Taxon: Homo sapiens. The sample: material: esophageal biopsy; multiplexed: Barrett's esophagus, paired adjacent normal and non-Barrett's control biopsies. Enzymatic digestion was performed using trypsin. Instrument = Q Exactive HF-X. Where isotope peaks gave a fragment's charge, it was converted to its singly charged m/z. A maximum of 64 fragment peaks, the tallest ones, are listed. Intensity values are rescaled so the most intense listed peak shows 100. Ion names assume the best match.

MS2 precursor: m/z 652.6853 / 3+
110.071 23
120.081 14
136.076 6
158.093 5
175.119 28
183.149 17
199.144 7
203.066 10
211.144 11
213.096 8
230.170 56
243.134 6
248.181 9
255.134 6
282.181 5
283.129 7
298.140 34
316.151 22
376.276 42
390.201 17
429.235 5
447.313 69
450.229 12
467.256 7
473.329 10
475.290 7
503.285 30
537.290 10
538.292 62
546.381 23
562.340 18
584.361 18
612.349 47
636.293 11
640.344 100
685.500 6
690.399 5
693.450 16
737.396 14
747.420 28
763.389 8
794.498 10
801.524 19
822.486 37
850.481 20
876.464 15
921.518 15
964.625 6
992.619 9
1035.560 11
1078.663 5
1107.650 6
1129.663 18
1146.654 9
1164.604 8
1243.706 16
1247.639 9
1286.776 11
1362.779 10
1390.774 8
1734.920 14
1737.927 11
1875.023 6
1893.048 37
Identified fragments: 175.12 is y1; 801.52 is b3; 1129.66 is b6; 1243.71 is b7; 1390.77 is b8; 158.09 is y1-NH3; 763.39 is y6-CH4SO; 1362.78 is a8; 120.08 is imm F; 230.17 is whole tag
Possible identities:
#1 (tmt)-VK(tmt)DVNDNFPM(ox)FR: 90%
Modifications: a TMT 6/10/11-plex tag on the N-terminus, a TMT 6/10/11-plex tag on K2 and oxidation on M10; Calculated monoisotopic mass: 1955.0341 Da; Error: +0.0 ppm; Explained intensity: 16%; Observed mass: 1955.034 Da